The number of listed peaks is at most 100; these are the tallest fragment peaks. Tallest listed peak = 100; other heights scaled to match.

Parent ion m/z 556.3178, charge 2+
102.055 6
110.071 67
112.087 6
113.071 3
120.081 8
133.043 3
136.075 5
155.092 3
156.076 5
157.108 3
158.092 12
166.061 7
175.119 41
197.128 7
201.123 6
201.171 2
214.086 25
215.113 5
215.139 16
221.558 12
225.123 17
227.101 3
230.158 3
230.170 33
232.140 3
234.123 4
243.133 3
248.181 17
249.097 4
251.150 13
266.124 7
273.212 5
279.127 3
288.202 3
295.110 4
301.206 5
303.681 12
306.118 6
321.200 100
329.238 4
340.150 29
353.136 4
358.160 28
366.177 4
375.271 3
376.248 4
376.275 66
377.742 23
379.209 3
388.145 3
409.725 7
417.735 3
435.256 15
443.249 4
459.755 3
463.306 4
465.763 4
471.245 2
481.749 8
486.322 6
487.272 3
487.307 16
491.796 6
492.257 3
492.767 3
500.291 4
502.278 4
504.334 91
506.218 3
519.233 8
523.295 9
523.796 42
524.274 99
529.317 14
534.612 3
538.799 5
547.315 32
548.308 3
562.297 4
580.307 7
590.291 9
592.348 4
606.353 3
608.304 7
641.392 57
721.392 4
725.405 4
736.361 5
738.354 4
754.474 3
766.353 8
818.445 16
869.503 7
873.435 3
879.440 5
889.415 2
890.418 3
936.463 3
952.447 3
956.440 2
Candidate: ELDIHQK[+229.1629], almost certain
Modified residues: a TMT 6/10/11-plex tag on K7
Monoisotopic mass: 1110.6236 Da
Explained intensity: 48%
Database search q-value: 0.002
Observed mass: 1110.621 Da
Order not fixed by the main ion series: none
Peak labels: {"102.055": "a(1)", "110.071": "Imm-H", "215.139": "a(2)", "225.123": "b(2)-H2O", "230.170": "intact tag", "243.133": "b(2)", "251.150": "internal IH", "266.124": "internal HQ", "340.150": "b(3)-H2O", "358.160": "b(3)", "366.177": "internal DIH", "376.275": "y(1)", "377.742": "y(4) 2+", "379.209": "internal IHQ", "435.256": "y(5) 2+", "443.249": "a(4)", "471.245": "b(4)", "486.322": "y(2)-H2O", "487.307": "y(2)-NH3", "491.796": "y(6) 2+", "504.334": "y(2)", "547.315": "p-H2O 2+", "580.307": "a(5)", "590.291": "b(5)-H2O", "608.304": "b(5)", "641.392": "y(3)", "736.361": "b(6)", "754.474": "y(4)", "869.503": "y(5)"}

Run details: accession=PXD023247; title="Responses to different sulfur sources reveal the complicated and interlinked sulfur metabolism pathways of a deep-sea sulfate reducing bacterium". The sample material stems from Oceanidesulfovibrio marinus. The sample: run type: fraction series; strain: CS1; material: cells. Proteolysis was carried out with trypsin. The mass spectrometer used was Q Exactive Plus, with HCD as the fragmentation method.